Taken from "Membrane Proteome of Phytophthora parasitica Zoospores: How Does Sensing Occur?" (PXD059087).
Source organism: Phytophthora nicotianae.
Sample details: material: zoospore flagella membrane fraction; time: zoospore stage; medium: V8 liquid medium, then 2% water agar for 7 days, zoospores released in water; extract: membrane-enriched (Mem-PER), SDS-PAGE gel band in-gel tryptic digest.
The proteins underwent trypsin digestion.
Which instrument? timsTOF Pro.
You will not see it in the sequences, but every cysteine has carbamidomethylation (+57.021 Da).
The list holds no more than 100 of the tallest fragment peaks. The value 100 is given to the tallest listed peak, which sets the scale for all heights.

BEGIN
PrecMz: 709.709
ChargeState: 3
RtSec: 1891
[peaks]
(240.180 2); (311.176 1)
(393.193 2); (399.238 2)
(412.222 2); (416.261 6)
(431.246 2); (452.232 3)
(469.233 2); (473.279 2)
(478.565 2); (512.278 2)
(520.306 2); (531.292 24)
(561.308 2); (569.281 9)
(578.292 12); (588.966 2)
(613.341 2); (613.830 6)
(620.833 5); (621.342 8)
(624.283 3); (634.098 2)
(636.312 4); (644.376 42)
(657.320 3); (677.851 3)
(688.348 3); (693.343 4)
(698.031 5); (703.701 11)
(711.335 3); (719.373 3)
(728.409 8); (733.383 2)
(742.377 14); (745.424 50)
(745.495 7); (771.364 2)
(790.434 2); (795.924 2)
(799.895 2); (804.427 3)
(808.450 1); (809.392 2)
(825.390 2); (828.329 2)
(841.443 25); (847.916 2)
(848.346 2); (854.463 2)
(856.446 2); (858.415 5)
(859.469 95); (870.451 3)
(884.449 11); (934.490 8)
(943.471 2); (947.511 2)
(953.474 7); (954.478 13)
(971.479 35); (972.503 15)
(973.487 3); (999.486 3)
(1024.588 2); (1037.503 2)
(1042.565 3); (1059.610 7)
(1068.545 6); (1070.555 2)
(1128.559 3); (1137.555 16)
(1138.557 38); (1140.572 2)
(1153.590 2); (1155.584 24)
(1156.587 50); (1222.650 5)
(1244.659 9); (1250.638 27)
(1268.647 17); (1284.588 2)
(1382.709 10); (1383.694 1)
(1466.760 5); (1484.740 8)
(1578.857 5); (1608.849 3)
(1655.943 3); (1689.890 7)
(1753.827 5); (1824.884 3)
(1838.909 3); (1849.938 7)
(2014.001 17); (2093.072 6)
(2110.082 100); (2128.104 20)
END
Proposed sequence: IFCVHGGLSPSINTLDQIR 0.99
Molecular formula: C93H151N27O28S; Calculated monoisotopic mass: 2126.0943 Da; Explained intensity: 55%; Bonds covered: 13 of 18
Assignments:
y7	859.469
y6	745.424
y5	644.376
b9	971.479
b12-H2O	1250.638
y7-H2O	841.443
y4	531.292
b11	1155.584
b12	1268.647
y18	2014.001
b11-H2O	1137.555
b14(2+)	742.377
b11(2+)	578.292
prec-H2O(3+)	703.701
b8	884.449
b13	1382.709
b11-H2O(2+)	569.281
y6-NH3	728.409
y16-NH3	1689.890
b9-H2O	953.474
y17-NH3	1849.938
y3	416.261
y11-NH3(2+)	613.830
b10	1068.545
b5	657.320
y15(2+)	804.427
y9-NH3	1042.565
PSIN internal	412.222
y15-NH3(2+)	795.924
b14-H2O(2+)	733.383
b7	771.364
y11-H2O(2+)	613.341
y3-NH3	399.238
a3	393.193
b16-NH3(2+)	847.916
b16(2+)	856.446